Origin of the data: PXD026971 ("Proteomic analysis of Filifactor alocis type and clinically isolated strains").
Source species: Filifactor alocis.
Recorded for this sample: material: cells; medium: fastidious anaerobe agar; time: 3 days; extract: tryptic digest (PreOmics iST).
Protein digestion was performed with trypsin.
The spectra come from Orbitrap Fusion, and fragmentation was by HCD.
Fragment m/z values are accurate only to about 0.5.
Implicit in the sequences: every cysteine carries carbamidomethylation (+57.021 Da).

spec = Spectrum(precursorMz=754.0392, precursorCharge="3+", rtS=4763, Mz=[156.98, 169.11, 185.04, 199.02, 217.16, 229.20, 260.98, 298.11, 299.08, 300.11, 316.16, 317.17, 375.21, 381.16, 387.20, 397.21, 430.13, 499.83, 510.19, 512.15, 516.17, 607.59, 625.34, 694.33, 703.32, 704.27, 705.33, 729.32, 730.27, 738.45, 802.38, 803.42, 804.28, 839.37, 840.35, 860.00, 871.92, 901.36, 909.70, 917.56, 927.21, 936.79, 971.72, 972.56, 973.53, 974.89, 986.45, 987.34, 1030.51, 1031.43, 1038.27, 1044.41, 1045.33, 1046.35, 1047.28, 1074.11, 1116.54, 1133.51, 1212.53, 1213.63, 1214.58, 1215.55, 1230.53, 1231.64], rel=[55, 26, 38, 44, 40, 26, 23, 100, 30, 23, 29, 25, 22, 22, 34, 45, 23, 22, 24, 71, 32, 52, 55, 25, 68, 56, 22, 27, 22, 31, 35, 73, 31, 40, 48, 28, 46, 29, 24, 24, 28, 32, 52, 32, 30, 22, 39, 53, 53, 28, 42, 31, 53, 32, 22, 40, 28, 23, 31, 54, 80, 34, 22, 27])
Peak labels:
mz,ion
397.21,y_3+
199.02,y_3++
512.15,y_4+
625.34,y_5+
839.37,y_7+
986.45,y_8+
1133.51,y_9+
1230.53,y_10+
802.38,y_13++
909.70,y_15++
1038.27,y_17++
1074.11,y_18++
185.04,b_2+
901.36,b_8+
516.17,b_9++
1116.54,y_9-NH3+
156.98,a_2+
729.32,y_12-NH3++ or y_12-H2O++
Matches:
  IAEESQKDEPFFTIIDYSK (prob. 99%)
Modified residues: none | Monoisotopic mass: 2259.0947 Da | Precursor mass error: +0.5 ppm | Intensity explained: 29% | Cleavages seen: 12 of 18 | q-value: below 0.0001 | Protein match: Amidinotransferase family protein (HMPREF0389_00349, D6GRZ3) | Organism: Filifactor alocis | Observed mass: 2259.096 Da | Order not shown by the fragments: S5-Q6, K7-D8, T13-I14, Y17-K19